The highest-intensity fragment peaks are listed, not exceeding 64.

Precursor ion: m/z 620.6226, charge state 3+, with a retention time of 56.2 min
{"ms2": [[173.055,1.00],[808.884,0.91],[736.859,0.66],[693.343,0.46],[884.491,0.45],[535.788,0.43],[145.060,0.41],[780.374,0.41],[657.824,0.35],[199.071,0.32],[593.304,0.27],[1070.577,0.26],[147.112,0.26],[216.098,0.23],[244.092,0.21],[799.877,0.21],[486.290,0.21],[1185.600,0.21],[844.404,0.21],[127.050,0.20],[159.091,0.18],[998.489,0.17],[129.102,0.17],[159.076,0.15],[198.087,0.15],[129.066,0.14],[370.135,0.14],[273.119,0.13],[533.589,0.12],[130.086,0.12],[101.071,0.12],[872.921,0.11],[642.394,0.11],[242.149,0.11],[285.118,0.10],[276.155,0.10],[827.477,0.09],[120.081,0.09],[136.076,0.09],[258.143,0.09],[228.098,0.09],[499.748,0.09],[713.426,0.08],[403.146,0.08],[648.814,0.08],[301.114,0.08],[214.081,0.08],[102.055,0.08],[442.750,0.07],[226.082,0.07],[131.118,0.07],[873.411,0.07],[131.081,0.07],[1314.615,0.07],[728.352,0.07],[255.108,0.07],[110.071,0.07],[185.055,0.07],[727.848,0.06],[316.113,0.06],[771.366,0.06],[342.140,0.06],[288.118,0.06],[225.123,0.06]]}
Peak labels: 147.112 (y1), 276.155 (y2), 486.290 (y4), 642.394 (y5), 713.426 (y6), 827.477 (y7), 884.491 (y8), 442.750 (y8++), 1070.577 (y9), 535.788 (y9++), 1185.600 (y10), 593.304 (y10++), 657.824 (y11++), 693.343 (y12++), 736.859 (y13++), 780.374 (y14++), 808.884 (y15++), 844.404 (y16++), 872.921 (y17++), 173.055 (b2), 244.092 (b3), 301.114 (b4), 129.102 (y1-H2O), 130.086 (y1-NH3), 258.143 (y2-H2O), 648.814 (y11-H2O++), 727.848 (y13-H2O++), 728.352 (y13-NH3++), 771.366 (y14-H2O++), 799.877 (y15-H2O++), 226.082 (b3-H2O), 370.135 (b5-H2O), 145.060 (a2), 216.098 (a3), 273.119 (a4), 101.071 (internal-GA-CO), 129.066 (internal-GA), 131.081 (internal-SA-CO), 159.076 (internal-SA), 288.118 (internal-SAE), 316.113 (internal-AED), 403.146 (internal-SAED), 102.055 (imm(E)), 159.091 (imm(W))
Candidate: N[+0.9840]GAGSSAEDWGNARPLEK
How sure: 98%
Other candidates: none close
Modifications: deamidation on N1
Molecular formula: C77H118N24O30
Monoisotopic mass: 1858.8446 Da
Neutral mass: 1858.846 Da

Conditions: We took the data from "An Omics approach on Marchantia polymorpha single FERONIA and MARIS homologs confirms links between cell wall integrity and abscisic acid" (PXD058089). The sample was taken from Marchantia polymorpha. Protease: trypsin. How were the spectra acquired? On Q Exactive Plus, using HCD.